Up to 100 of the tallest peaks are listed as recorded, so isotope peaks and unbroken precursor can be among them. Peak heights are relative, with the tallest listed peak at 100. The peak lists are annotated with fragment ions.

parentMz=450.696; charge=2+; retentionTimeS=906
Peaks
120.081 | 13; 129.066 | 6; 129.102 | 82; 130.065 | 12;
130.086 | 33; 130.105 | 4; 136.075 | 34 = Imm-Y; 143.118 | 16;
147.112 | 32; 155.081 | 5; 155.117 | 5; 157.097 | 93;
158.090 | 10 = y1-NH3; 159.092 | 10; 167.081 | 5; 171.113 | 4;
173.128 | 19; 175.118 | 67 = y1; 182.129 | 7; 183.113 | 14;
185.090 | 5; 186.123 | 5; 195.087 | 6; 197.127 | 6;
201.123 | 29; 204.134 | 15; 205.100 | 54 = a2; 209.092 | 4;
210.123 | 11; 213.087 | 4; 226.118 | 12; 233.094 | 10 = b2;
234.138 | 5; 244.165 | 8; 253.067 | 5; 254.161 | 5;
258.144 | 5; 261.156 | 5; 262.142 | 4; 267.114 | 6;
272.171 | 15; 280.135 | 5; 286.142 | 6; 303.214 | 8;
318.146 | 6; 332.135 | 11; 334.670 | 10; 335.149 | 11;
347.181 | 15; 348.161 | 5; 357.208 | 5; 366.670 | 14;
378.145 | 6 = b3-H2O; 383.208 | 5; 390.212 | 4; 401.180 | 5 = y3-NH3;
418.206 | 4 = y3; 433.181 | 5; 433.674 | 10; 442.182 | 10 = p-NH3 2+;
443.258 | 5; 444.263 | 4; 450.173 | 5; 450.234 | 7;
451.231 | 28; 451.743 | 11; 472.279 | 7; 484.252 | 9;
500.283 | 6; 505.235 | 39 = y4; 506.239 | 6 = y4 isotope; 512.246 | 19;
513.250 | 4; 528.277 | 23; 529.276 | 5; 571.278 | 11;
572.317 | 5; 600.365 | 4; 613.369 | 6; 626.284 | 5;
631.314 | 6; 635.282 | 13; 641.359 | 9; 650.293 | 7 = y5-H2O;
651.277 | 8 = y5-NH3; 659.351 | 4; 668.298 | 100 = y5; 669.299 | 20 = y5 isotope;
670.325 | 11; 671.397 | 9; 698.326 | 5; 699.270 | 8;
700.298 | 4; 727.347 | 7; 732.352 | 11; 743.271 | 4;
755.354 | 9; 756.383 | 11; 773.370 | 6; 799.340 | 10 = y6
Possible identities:
1) TMYSQDR (99%)
Mods: none | Chemical formula: C36H57N11O14S | Calculated monoisotopic mass: 899.3807 Da | Explained intensity: 30% | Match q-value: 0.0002 | Source protein: Small ribosomal subunit protein mS22 (Mrps22, Q9CXW2) | Protein positions: 216-222 | Protein's organism: Mus musculus

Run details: Organism of origin: Mus musculus. Recorded for this sample: material: male germ cells; time: round spermatids; fraction: fraction 1. The protein sample was treated with trypsin for digestion. Fragmentation: HCD; instrument: Q Exactive HF.